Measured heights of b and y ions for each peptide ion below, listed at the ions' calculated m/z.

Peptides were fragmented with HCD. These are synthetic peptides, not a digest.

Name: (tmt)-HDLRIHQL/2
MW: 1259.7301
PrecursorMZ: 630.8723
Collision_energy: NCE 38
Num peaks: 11
260.160 80 y_2
367.229 170 b_1
376.224 110 b_4^2
397.219 190 y_3
482.256 829 b_2
501.296 330 b_6^2
510.303 120 y_4
565.325 240 b_7^2
666.405 240 y_5
779.489 999 y_6
894.516 220 y_7

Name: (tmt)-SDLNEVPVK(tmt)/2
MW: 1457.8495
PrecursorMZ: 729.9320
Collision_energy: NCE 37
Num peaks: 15
317.202 80 b_1
376.276 340 y_1
432.229 380 b_2
475.344 50 y_2
545.313 140 b_3
572.397 999 y_3
659.356 230 b_4
671.465 150 y_4
788.399 859 b_5
800.508 50 y_5
887.467 500 b_6
914.551 70 y_6
984.520 40 b_7
1027.635 50 y_7
1083.588 50 b_8

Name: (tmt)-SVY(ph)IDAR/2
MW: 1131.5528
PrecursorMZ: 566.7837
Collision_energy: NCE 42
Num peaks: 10
175.119 220 y_1
246.156 999 y_2
317.202 120 b_1
361.183 20 y_3
416.271 140 b_2
659.300 140 b_3
717.297 10 y_5
772.384 40 b_4
816.365 10 y_6
887.411 160 b_5

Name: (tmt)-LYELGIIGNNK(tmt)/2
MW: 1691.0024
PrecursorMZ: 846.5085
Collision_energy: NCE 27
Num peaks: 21
343.254 939 b_1
376.276 380 y_1
490.319 240 y_2
506.318 450 b_2
604.362 170 y_3
635.360 729 b_3
661.383 999 y_4
675.385 30 y_10^2
748.444 699 b_4
774.467 839 y_5
805.466 390 b_5
887.551 160 y_6
918.550 599 b_6
944.573 579 y_7
1031.634 390 b_7
1057.657 370 y_8
1088.655 70 b_8
1186.699 170 y_9
1202.698 60 b_9
1316.741 40 b_10
1349.763 260 y_10

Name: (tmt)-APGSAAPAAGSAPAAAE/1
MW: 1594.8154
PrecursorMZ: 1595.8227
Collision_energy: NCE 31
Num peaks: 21
301.207 370 b_1
398.260 30 b_2
455.282 40 b_3
458.225 310 y_5
529.262 70 y_6
542.314 140 b_4
613.351 470 b_5
684.388 999 b_6
744.352 30 y_9
781.441 50 b_7
852.478 260 b_8
912.442 340 y_11
923.515 300 b_9
980.536 150 b_10
983.479 40 y_12
1067.568 330 b_11
1138.605 470 b_12
1295.623 200 y_16
1306.695 80 b_14
1377.732 80 b_15
1448.770 50 b_16

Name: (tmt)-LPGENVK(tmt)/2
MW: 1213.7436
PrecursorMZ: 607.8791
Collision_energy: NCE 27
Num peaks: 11
343.254 999 b_1
376.276 100 y_1
436.756 210 y_6^2
440.307 10 b_2
475.344 20 y_2
589.387 50 y_3
626.371 40 b_4
740.414 10 b_5
775.451 10 y_5
839.482 20 b_6
872.504 480 y_6

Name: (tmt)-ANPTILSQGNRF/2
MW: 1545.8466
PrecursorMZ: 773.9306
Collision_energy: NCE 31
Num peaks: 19
166.086 30 y_1
301.207 420 b_1
415.250 679 b_2
493.252 60 y_4
512.303 30 b_3
613.351 220 b_4
621.310 50 y_5
691.391 270 b_11^2
726.435 410 b_5
821.426 230 y_7
839.519 380 b_6
926.551 160 b_7
934.510 120 y_8
1035.558 120 y_9
1054.609 90 b_8
1111.631 60 b_9
1132.611 999 y_10
1225.674 40 b_10
1246.654 529 y_11